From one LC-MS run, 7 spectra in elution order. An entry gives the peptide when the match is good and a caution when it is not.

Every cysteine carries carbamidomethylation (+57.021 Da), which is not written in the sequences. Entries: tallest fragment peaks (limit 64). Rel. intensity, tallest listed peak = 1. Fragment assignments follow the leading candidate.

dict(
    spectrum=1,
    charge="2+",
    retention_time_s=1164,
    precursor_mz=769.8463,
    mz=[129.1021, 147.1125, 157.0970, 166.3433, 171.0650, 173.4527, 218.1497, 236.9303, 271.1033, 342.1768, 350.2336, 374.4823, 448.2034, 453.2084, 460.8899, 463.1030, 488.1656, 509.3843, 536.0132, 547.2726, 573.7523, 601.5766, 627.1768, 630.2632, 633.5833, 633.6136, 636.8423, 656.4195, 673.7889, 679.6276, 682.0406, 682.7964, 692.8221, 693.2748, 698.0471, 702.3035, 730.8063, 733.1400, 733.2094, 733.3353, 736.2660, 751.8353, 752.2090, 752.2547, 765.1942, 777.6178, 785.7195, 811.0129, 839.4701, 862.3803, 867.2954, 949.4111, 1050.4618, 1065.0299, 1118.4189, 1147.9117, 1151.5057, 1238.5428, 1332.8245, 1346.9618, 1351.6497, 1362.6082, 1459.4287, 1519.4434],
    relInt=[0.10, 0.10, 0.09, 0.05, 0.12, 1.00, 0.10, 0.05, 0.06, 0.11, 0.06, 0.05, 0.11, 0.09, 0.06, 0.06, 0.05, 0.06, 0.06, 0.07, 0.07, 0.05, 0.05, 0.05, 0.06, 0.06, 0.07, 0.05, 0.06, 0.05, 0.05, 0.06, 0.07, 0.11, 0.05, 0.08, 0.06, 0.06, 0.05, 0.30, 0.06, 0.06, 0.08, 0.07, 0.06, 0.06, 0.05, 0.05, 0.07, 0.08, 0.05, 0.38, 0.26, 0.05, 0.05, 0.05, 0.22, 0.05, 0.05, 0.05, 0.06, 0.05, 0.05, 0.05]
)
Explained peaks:
147.1125: y1 +K
218.1497: y2 +A
448.2034: y4 +DD
547.2726: y5 +V
733.3353: y7 +GE
862.3803: y8 +E
949.4111: y9 +S
1050.4618: y10 +T
1151.5057: y11 +T
1238.5428: y12 +S
157.0970: b2 +VG
682.7964: y14-H2O++
129.1021: a2
Hits:
1. VGSGSTTSEGEVDDAK	favoured, 75%
2. other	outside chance, 25%
Precursor neutral mass: 1537.678 Da

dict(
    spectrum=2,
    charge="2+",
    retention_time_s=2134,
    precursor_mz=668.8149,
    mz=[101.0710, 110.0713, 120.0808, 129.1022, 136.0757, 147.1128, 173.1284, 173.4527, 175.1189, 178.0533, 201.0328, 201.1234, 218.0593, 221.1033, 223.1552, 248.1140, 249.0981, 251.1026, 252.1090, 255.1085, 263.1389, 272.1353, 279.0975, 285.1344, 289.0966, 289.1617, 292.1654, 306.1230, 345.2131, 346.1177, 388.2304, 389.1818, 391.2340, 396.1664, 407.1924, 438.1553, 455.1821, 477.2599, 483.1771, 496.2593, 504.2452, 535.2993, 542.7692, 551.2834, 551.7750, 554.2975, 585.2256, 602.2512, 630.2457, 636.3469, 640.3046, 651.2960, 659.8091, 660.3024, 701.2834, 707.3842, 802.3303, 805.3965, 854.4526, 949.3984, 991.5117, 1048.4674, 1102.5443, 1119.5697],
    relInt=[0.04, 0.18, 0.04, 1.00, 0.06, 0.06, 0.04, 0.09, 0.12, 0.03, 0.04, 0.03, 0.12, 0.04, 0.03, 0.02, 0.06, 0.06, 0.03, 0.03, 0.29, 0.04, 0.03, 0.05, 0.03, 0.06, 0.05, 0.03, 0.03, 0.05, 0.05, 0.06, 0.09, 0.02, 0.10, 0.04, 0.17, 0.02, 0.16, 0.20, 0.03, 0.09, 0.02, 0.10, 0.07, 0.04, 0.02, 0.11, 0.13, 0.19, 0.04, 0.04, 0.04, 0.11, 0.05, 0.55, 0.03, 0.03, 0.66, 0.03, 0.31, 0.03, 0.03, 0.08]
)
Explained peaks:
175.1189: y1 +R
289.1617: y2 +N
388.2304: y3 +V
535.2993: y4 +F
636.3469: y5 +T
707.3842: y6 +A
854.4526: y7 +F
991.5117: y8 +H
496.2593: y8++
1119.5697: y9 +Q
640.3046: y10++ +C
218.0593: b2 +GC
346.1177: b3 +Q
483.1771: b4 +H
630.2457: b5 +F
701.2834: b6 +A
802.3303: b7 +T
949.3984: b8 +F
1048.4674: b9 +V
272.1353: y2-NH3
1102.5443: y9-NH3
551.2834: y9-H2O++
551.7750: y9-NH3++
455.1821: a4
602.2512: a5
659.8091: p-H2O++
660.3024: p-NH3++
285.1344: int. HF
289.0966: int. CQ
101.0710: immonium Q
110.0713: immonium H
120.0808: immonium F
Hits:
1. GCQHFATFVNR	secure, 99%
Precursor neutral mass: 1335.615 Da
Peptide ends: one end was not made by the enzyme
Residues the ladder does not order: none

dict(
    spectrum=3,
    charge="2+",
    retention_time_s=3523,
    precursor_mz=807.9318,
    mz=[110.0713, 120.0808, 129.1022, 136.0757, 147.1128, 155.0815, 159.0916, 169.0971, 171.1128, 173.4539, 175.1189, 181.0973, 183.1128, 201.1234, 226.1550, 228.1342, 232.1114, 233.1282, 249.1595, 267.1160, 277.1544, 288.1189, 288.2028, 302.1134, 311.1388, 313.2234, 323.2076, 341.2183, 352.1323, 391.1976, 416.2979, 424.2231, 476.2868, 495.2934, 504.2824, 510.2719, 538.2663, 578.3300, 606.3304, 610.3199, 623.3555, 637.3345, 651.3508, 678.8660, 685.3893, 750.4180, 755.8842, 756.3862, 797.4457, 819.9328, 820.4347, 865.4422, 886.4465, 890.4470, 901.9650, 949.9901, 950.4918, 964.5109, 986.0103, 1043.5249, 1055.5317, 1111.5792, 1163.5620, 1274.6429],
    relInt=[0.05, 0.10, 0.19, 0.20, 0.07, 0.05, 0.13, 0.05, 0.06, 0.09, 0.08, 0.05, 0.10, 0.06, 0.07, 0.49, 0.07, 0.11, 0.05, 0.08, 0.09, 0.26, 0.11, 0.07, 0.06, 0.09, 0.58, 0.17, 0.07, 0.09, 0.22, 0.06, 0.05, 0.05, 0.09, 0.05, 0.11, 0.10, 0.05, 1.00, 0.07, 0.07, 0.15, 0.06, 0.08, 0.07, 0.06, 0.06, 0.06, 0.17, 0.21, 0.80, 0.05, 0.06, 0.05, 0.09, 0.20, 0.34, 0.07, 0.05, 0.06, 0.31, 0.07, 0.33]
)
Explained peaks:
288.1189: y3 +PGD
610.3199: y6 +PPK
865.4422: y9 +GPT
964.5109: y10 +V
1111.5792: y11 +F
1274.6429: y12 +Y
228.1342: b3 +GAV
341.2183: b4 +I
504.2824: b5 +Y
651.3508: b6 +F
750.4180: b7 +V
424.2231: y9-H2O++
323.2076: b4-H2O
313.2234: a4
476.2868: a5
623.3555: a6
155.0815: int. GP
171.1128: int. AV
226.1550: int. PK
249.1595: int. IY-CO
277.1544: int. IY
311.1388: int. YF
120.0808: immonium F
136.0757: immonium Y
Hits:
1. GAVIYFVGPTPPKPGD	probable, 90%
Precursor neutral mass: 1613.849 Da
Peptide ends: one end was not made by the enzyme
Residues the ladder does not order: G1-V3, G8-T10, P11-K13, P14-D16

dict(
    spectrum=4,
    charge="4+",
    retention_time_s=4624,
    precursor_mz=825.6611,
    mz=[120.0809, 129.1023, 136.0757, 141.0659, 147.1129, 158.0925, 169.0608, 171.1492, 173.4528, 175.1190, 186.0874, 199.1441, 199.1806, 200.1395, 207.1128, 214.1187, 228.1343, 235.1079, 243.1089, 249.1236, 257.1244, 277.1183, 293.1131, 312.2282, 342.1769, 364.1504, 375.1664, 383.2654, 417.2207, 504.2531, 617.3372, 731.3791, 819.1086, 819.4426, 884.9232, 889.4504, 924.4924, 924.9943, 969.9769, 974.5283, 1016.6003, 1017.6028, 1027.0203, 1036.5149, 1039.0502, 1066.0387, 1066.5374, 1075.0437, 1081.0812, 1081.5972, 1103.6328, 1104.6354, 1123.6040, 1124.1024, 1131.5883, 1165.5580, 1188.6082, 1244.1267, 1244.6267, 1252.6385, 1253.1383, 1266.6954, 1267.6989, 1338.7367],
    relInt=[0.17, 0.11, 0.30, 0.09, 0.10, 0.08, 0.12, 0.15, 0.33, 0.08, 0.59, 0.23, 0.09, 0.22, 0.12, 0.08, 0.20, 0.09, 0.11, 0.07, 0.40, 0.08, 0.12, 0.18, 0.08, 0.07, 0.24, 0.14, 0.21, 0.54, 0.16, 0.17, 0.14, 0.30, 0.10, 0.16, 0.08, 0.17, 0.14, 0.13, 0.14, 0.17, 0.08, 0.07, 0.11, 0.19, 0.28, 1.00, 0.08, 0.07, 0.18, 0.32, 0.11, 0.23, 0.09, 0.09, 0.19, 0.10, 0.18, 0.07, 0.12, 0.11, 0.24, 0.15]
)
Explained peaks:
175.1190: y1 +R
417.2207: y4 +GGQ
504.2531: y5 +S
617.3372: y6 +L
731.3791: y7 +N
889.4504: y9 +GT
1036.5149: y10 +F
1165.5580: y11 +E
884.9232: y16++
969.9769: y18++ +GI
1075.0437: y20++ +PL
1131.5883: y21++ +L
1188.6082: y22++ +N
1252.6385: y23++ +Q
186.0874: b2 +AN
257.1244: b3 +A
1066.0387: y20-H2O++
1066.5374: y20-NH3++
1244.1267: y23-NH3++
169.0608: b2-NH3
158.0925: a2
200.1395: int. VQ-CO
207.1128: int. AY-CO
228.1343: int. VQ
235.1079: int. AY
243.1089: int. QN
249.1236: int. EF-CO
277.1183: int. EF
293.1131: int. YE
342.1769: int. VQN
364.1504: int. AYE
120.0809: immonium F
136.0757: immonium Y
1244.6267: y23-NH3++ isotope
1253.1383: y23++ isotope
Hits:
1. ANAYEFVQNLPLGIHTHLDEFGTNLSGGQR with an M+1 precursor	probable, 95%
Precursor neutral mass: 3298.615 Da (M+1 peak)
Residues the ladder does not order: A1-N2, Y4-V7, P11-L12, G13-I14, H15-D19, G22-T23, G27-Q29

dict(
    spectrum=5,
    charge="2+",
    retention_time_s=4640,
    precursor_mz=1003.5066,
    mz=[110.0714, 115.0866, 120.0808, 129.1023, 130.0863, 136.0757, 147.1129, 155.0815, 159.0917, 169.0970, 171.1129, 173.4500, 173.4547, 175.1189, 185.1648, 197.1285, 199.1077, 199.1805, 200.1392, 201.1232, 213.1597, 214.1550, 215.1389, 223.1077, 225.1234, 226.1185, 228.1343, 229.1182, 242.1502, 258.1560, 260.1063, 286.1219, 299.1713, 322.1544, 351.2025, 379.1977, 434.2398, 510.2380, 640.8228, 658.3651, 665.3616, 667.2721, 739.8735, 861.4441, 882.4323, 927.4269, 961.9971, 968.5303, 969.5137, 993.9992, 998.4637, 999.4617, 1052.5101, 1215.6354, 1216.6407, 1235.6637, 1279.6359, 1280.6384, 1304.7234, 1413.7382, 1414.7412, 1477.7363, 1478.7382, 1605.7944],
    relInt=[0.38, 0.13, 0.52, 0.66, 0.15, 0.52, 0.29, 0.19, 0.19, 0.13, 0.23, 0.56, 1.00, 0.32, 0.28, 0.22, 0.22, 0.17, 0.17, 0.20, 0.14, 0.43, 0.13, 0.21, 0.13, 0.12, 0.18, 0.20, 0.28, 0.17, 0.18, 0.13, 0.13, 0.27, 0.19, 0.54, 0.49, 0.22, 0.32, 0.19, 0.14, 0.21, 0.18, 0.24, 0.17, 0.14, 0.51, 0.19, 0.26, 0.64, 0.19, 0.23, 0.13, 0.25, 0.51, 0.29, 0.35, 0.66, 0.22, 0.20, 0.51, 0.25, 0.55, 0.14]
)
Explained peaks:
175.1189: y1 +R
322.1544: y2 +M(+15.99)
667.2721: y5 +TED
927.4269: y7 +FL
998.4637: y8 +A
1279.6359: y11 +PAI
1477.7363: y13 +PT
242.1502: b2 +QI
299.1713: b3 +G
258.1560: y2-CH4SO
1215.6354: y11-CH4SO
1413.7382: y13-CH4SO
225.1234: b2-NH3
379.1977: b4-NH3
510.2380: b5-NH3
214.1550: a2
286.1219: int. GPM
120.0808: immonium F
999.4617: y8 isotope
1216.6407: y11-CH4SO isotope
1280.6384: y11 isotope
1414.7412: y13-CH4SO isotope
1478.7382: y13 isotope
Hits:
1. QIGPMPTPAIAFLTEDM(+15.99)R with an M+2 precursor	secure, 99%
Precursor neutral mass: 2004.999 Da (M+2 peak)
Residues the ladder does not order: Q1-I2, P4-M5, P6-T7, P8-I10, F12-L13, T14-D16

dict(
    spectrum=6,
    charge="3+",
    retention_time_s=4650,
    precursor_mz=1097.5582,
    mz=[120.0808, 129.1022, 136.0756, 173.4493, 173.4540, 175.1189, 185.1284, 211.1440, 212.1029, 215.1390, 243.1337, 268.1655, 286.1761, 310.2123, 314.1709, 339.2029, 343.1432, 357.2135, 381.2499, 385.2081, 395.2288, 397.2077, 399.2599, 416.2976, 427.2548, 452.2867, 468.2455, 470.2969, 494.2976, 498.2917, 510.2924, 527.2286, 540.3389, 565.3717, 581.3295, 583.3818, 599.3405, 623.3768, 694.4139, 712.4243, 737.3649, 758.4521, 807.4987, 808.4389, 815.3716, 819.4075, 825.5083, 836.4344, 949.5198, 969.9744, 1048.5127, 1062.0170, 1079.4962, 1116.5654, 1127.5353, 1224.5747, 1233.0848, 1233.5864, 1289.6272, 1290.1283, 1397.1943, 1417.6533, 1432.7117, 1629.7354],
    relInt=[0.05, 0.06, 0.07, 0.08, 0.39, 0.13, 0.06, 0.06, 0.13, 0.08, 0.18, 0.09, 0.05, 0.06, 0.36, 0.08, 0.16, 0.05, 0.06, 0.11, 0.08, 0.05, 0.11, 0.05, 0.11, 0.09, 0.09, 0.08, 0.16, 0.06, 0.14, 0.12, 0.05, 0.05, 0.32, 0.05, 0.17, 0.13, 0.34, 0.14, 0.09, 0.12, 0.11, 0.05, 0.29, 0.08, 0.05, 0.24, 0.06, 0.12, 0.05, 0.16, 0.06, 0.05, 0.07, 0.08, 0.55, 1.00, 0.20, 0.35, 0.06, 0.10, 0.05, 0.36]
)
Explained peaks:
175.1189: y1 +R
416.2976: y3 +LK
758.4521: y6 +NVE
1116.5654: y9 +END
1417.6533: y12 +GED
1629.7354: y14 +PD
815.3716: y14++
969.9744: y17++ +PLV
1062.0170: y19++ +PS
1127.5353: y20++ +M
1233.0848: y22++ +PN
1289.6272: y23++ +I
243.1337: b2 +LE
314.1709: b3 +A
427.2548: b4 +L
498.2917: b5 +A
599.3405: b6 +T
712.4243: b7 +I
825.5083: b8 +I
1224.5747: y22-NH3++
581.3295: b6-H2O
694.4139: b7-H2O
807.4987: b8-H2O
215.1390: a2
286.1761: a3
399.2599: a4
470.2969: a5
185.1284: int. AL
211.1440: int. IP
212.1029: int. PN
310.2123: int. PLV
343.1432: int. PNM
357.2135: int. ALAT
385.2081: int. EALA
395.2288: int. PSPL
494.2976: int. PSPLV
527.2286: int. PNMPS
1233.5864: y22++ isotope
1290.1283: y23++ isotope
Hits:
1. LEALATIIPNMPSPLVPDGEDENDNVELKR with an M+1 precursor	uncertain, 55%
2. LEALATIIPN(+0.98)MPSPLVPDGEDENDNVELKR	outside chance, 35%
Precursor neutral mass: 3289.653 Da (M+1 peak)

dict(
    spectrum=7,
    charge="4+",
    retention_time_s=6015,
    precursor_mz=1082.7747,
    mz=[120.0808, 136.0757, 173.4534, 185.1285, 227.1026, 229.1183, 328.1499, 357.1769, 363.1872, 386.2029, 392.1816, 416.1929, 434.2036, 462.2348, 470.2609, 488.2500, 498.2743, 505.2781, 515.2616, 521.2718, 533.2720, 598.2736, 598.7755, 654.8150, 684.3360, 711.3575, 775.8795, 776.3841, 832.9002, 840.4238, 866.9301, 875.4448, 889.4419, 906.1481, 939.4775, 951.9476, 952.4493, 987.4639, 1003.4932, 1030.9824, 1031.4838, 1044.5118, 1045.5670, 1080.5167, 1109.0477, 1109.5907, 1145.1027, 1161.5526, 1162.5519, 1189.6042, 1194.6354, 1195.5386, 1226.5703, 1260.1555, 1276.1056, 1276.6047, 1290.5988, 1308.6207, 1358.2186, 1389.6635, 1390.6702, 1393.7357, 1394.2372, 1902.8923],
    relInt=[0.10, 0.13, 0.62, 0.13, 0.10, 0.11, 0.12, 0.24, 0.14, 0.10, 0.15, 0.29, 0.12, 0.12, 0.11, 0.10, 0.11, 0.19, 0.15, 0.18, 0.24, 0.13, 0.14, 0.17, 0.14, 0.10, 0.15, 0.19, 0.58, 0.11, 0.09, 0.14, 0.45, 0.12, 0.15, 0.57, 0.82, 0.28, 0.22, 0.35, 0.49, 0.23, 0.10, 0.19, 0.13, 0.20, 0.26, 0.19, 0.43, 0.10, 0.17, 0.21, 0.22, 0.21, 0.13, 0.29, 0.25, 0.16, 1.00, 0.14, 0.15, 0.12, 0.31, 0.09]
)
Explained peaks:
363.1872: y3 +SEK
1003.4932: y8
1161.5526: y10 +SA
1290.5988: y11 +E
1389.6635: y12 +V
1902.8923: y16
951.9476: y16++
987.4639: y17++ +A
1030.9824: y18++ +S
1080.5167: y19++ +V
1226.5703: y21++ +EY
1276.1056: y22++ +V
185.1285: b2 +IA
1195.5386: b10
598.2736: b10++
1308.6207: b11 +L
654.8150: b11++
711.3575: b12++ +L
775.8795: b13++ +E
832.9002: b14++ +N
889.4419: b15++ +I
328.1499: int. PET
357.1769: int. LEN
392.1816: int. VEY
470.2609: int. LLEN
120.0808: immonium F
136.0757: immonium Y
598.7755: b10++ isotope
776.3841: b13++ isotope
952.4493: y16++ isotope
1031.4838: y18++ isotope
1276.6047: y22++ isotope
1390.6702: y12 isotope
Hits:
1. IAEEEH(+15.99)AHYVLLENIVEYVSAPETWVESAEFNHLSEK	outside chance, 20%
2. IAEEEHAH(+15.99)YVLLENIVEYVSAPETWVESAEFNHLSEK	outside chance, 20%
3. other	uncertain, 60%
Precursor neutral mass: 4327.070 Da

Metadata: Species listed for the study: Sulfurospirillum multivorans and Sulfurospirillum cavolei NBRC 109482. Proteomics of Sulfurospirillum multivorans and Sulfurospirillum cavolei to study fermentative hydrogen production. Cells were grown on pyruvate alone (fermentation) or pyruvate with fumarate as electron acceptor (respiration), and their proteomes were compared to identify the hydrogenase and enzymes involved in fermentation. Conditions of this sample: material: cells; extract: crude extract, short SDS gel cleanup. The digesting enzyme was trypsin. How were the spectra acquired? On Orbitrap Fusion, using HCD.